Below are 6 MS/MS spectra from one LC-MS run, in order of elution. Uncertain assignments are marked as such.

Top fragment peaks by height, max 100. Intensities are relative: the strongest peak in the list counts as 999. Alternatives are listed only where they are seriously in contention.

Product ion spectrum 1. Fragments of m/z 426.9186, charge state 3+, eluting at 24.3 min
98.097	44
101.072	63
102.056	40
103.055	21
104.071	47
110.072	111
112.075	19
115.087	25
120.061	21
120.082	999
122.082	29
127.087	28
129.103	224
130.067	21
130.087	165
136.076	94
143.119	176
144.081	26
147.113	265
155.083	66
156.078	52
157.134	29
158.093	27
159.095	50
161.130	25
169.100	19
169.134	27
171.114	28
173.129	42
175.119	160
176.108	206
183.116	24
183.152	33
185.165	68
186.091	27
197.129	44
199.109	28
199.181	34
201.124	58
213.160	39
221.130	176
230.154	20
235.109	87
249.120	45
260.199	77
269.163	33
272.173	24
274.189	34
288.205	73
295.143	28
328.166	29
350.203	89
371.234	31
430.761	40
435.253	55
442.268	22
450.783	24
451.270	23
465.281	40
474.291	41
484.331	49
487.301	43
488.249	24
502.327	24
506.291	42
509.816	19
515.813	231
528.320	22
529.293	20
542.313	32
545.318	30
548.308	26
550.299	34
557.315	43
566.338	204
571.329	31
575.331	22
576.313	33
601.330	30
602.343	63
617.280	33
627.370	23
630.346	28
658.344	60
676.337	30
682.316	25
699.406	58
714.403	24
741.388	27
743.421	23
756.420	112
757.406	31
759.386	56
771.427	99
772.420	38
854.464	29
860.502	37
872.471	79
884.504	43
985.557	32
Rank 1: FTGLSKE(me)ELLK [0.60]; else FTGLSK(me)EELLK [0.25]; else FTGLSKEE(me)LLK [0.05]
Localization is not certain.
Fragment annotation, taking the likeliest candidate:
Imm-E: 102.056
Imm-F: 120.082
y1-18: 129.103
y1-17: 130.087
y1: 147.113
a2: 221.130
y2: 260.199
y7^2: 430.761
y8^2: 487.301
b5-18: 488.249
y4: 502.327
y9^2: 515.813
y10^2: 566.338
y5-18: 627.370

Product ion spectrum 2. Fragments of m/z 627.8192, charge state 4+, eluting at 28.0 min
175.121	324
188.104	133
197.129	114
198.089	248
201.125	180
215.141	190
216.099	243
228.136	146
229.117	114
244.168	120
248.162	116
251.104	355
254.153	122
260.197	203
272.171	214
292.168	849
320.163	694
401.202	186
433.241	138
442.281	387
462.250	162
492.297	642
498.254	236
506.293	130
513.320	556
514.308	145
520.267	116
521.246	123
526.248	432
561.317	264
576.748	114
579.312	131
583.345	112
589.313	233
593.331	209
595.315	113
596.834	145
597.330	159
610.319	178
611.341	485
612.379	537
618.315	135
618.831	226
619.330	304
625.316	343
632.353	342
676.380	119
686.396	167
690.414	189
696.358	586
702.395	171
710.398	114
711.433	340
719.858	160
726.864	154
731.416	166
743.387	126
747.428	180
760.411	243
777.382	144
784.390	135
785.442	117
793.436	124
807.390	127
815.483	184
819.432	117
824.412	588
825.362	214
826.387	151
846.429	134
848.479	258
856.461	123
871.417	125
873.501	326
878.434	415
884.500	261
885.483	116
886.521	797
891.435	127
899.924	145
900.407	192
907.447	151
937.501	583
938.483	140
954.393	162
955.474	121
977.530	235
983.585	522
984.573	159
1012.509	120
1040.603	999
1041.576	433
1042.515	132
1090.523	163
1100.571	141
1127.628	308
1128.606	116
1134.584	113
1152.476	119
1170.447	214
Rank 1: EK(me)EPIVGSTDYGKDEDSAEALLK [0.25]; else E(me)KEPIVGSTDYGKDEDSAEALLK [0.10]
Localization is not certain.
Fragment annotation, taking the likeliest candidate:
a2: 244.168
b2-18: 254.153
y2: 260.197
b3: 401.202
b4: 498.254
a5: 583.345
b5-18: 593.331
b5: 611.341
b6: 710.398
y13^2: 719.858
y7: 731.416
y14^2: 777.382
y16^2: 871.417
y17^2: 899.924
b9-18: 937.501
b9-17: 938.483
y10: 1090.523

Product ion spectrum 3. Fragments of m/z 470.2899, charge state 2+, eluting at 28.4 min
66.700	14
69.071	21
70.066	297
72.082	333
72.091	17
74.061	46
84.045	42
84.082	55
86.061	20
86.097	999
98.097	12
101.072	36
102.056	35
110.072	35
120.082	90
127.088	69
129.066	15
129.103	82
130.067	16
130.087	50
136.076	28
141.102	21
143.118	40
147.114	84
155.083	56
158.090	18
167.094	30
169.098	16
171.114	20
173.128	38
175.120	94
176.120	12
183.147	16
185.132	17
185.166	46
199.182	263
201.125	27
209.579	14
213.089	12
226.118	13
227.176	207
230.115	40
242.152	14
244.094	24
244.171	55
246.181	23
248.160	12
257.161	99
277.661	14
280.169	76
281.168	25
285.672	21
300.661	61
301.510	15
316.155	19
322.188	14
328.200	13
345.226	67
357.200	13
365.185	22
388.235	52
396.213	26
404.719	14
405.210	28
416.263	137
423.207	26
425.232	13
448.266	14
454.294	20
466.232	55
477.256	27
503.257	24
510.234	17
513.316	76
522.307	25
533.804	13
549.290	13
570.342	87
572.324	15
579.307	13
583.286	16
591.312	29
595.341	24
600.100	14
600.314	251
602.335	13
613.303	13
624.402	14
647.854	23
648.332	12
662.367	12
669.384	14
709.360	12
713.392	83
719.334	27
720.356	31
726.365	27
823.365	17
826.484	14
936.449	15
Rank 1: LLLPDNVR [0.99]
Molecular formula: C42H74N12O12 | Intensity explained: 53% | Cleavages seen: 6 of 7
Fragment annotation:
Imm-P: 70.066
Imm-V: 72.082
Imm-L/I: 86.097
y1-17: 158.090
y1: 175.120
a2: 199.182
int. PD: 213.089
b2: 227.176
y2-17: 257.161
y5^2: 300.661
y6^2: 357.200
y3: 388.235
y4: 503.257
y5-17: 583.286
y5: 600.314
y6: 713.392
y7: 826.484

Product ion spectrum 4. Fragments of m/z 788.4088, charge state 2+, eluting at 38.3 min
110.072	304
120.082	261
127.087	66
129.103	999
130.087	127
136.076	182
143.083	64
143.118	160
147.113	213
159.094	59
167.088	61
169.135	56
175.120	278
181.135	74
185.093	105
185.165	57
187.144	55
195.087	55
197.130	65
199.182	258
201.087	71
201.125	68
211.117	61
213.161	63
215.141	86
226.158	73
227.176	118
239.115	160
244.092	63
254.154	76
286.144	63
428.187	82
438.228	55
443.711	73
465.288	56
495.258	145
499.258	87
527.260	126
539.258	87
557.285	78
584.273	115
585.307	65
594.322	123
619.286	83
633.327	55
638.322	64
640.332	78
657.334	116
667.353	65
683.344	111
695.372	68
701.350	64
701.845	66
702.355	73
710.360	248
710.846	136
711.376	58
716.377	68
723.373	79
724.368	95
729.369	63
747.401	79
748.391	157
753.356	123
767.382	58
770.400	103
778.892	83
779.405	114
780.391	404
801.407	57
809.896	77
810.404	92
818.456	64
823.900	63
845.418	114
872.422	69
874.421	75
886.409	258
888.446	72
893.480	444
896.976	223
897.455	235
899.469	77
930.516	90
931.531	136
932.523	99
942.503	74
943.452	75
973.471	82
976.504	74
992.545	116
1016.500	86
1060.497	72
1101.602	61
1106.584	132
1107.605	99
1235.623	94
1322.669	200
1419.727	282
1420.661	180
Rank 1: (cam)-VPSENVLGEVGSGFK [0.85]
Molecular formula: C69H110N18O24 | Intensity explained: 38% | Cleavages seen: 12 of 14
Fragment annotation:
Imm-F: 120.082
a1: 129.103
y1-17: 130.087
y1: 147.113
a2: 226.158
b2: 254.154
y4: 438.228
y5: 495.258
b5: 584.273
y6: 594.322
int. PSENVL: 640.332
b6: 683.344
y14-18^2: 701.350
y14-17^2: 701.845
y14^2: 710.360
y7: 723.373
p-18^2: 779.405
y8: 780.391
y9: 893.480
y10: 992.545
y11: 1106.584
y12: 1235.623
y13: 1322.669
y14: 1419.727

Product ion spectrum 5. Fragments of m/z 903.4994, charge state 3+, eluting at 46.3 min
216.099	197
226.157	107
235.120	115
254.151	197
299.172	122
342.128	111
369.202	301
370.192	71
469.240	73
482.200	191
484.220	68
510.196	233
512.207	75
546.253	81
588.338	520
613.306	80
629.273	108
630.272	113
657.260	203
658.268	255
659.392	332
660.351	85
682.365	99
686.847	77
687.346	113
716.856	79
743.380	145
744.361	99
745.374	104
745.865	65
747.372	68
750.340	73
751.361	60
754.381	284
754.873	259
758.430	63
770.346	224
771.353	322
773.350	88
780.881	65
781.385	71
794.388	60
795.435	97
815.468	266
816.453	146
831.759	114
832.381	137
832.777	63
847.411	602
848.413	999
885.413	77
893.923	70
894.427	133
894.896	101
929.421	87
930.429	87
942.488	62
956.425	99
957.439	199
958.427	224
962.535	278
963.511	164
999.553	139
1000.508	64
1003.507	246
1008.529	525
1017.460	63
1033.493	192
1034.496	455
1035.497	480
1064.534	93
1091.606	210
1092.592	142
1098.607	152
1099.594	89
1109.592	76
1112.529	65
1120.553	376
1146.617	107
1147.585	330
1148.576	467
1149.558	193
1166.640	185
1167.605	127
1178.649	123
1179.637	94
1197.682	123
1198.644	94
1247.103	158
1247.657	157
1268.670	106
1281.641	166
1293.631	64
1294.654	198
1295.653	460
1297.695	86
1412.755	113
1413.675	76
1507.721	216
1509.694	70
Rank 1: EK(me)ISALQSAGVVVSM(ox)SPAQLGTTIYK [0.30]; else E(me)KISALQSAGVVVSM(ox)SPAQLGTTIYK [0.10]
Localization is not certain.
Fragment annotation, taking the likeliest candidate:
b2-18: 254.151
y6: 682.365
y14-18^2: 747.372
b10: 999.553
y10: 1091.606
b11: 1098.607
y11: 1178.649
b12: 1197.682

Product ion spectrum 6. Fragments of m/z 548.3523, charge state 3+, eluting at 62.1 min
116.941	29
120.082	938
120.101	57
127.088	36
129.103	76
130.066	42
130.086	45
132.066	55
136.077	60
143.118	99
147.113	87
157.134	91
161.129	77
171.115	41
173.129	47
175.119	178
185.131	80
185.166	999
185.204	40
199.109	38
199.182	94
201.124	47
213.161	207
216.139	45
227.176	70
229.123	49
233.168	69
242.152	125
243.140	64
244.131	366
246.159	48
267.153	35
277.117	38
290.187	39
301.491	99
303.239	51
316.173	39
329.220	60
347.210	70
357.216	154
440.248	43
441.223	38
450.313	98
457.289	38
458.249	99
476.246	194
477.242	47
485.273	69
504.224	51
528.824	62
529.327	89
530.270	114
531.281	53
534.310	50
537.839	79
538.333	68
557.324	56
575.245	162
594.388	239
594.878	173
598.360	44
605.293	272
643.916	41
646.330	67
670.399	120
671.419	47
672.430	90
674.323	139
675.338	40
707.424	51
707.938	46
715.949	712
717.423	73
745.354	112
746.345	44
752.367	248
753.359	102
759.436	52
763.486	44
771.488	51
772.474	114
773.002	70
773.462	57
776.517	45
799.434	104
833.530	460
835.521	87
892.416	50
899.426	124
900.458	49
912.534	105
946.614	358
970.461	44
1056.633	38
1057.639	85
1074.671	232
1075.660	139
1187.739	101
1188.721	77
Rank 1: VISGVLQLGNIVFK(me2)K [0.90]
Molecular formula: C78H135N19O19 | Intensity explained: 54% | Cleavages seen: 12 of 14
Fragment annotation:
Imm-F: 120.082
y1-18: 129.103
y1-17: 130.086
int. LG-28: 143.118
y1: 147.113
int. LG: 171.115
int. IS-28: 173.129
a2: 185.166
int. IS: 201.124
b2: 213.161
int. LQ: 242.152
int. SGV: 244.131
y2: 303.239
a4: 329.220
b4: 357.216
y3: 450.313
y9-17^2: 529.327
y9^2: 537.839
y10^2: 594.388
y11^2: 643.916
y12^2: 672.430
y13-17^2: 707.424
y13^2: 715.949
y14-18^2: 763.486
y14^2: 772.474
y6: 776.517
y7: 833.530
y8: 946.614
y9-17: 1057.639
y9: 1074.671
y10: 1187.739

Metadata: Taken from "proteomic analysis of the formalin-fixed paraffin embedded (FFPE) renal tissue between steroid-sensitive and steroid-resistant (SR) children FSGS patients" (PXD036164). The biological source of the sample is Homo sapiens. Experimental condition: material: kidney biopsy, formalin-fixed paraffin-embedded; clinical group: focal segmental glomerulosclerosis (children). Protease used: trypsin. MS/MS on Q Exactive HF, fragmentation by HCD.